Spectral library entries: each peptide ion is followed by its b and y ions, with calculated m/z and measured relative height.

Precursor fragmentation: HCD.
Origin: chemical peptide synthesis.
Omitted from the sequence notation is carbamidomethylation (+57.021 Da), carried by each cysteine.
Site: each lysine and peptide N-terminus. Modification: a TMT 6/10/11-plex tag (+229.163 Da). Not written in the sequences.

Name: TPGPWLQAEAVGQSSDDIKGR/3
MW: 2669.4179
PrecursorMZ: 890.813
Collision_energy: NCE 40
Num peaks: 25
175.119 27 y1
232.140 13 y2
331.218 100 b1
351.745 38 y4^2
409.258 23 y5^2
485.292 81 b3
582.345 5 b4
589.398 7 y3
646.344 10 y10^2
702.482 48 y4
731.397 6 y12^2
768.424 90 b5
817.509 37 y5
831.436 7 y14^2
881.508 32 b6
932.536 9 y6
1009.567 7 b7
1019.568 9 y7
1080.604 7 b8
1106.600 20 y8
1209.646 7 b9
1234.659 7 y9
1291.680 48 y10
1390.749 19 y11
1461.786 12 y12

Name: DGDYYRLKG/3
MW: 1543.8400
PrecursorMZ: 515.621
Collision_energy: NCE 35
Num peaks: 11
345.197 11 b1
351.745 2 y4^2
402.219 3 b2
433.297 26 y2
500.240 10 b6^2
514.808 100 y6^2
517.246 99 b3
546.381 28 y3
600.832 19 y8^2
680.309 26 b4
843.372 4 b5

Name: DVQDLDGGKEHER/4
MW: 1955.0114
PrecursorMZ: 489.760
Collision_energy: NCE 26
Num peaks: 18
175.119 2 y1
304.162 1 y2
345.197 4 b1
347.859 15 y7^3
386.202 7 y8^3
423.896 11 y9^3
441.220 2 y3
444.266 21 b2
462.239 3 y10^3
492.775 5 y6^2
521.286 46 y7^2
572.324 11 b3
578.799 100 y8^2
635.341 17 y9^2
687.351 43 b4
692.855 25 y10^2
800.435 2 b5
915.462 2 b6